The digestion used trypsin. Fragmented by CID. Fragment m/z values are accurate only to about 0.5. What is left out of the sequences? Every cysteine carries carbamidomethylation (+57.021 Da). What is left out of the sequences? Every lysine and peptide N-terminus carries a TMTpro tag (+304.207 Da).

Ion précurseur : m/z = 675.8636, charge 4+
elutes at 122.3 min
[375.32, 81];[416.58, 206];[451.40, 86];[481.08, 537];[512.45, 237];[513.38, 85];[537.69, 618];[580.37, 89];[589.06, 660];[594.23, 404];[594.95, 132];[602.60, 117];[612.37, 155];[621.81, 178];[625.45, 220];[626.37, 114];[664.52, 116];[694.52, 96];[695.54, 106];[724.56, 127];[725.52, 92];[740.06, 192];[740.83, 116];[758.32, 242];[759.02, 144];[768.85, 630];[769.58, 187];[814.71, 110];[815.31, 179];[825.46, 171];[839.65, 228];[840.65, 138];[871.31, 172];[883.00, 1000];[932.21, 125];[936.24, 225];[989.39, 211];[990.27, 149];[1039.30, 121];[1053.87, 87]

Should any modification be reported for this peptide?
No, there is none to report.

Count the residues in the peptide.
Length: 20 residues.

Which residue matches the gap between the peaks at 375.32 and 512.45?
They sit 137.13 apart, and that matches histidine (H) (residue mass 137.06).

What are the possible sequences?
ELFHELIYEGINVDVIHAER, probability 99%

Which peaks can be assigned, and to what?
m/z 375.32: y3
m/z 416.58: b4 2+
m/z 481.08: b5 2+
m/z 512.45: y4
m/z 513.38: y4 M+1
m/z 537.69: b6 2+
m/z 594.23: b7 2+
m/z 625.45: y5
m/z 626.37: y5 M+1
m/z 694.52: b3
m/z 724.56: y6
m/z 740.06: b9 2+
m/z 758.32: y13 2+
m/z 768.85: b10 2+
m/z 814.71: y14 2+
m/z 839.65: y7
m/z 840.65: y7 M+1
m/z 871.31: y15 2+
m/z 989.39: b14 2+

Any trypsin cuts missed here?
Missed cleavages: none.

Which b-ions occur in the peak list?
b3, b4, b5, b6, b7, b9, b10 and b14.

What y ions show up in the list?
y3, y4, y5, y6, y7, y13, y14 and y15.

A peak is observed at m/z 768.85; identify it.
That's b10 2+ at m/z 768.85, in other words the first 10 residues (ELFHELIYEG), charge 2+.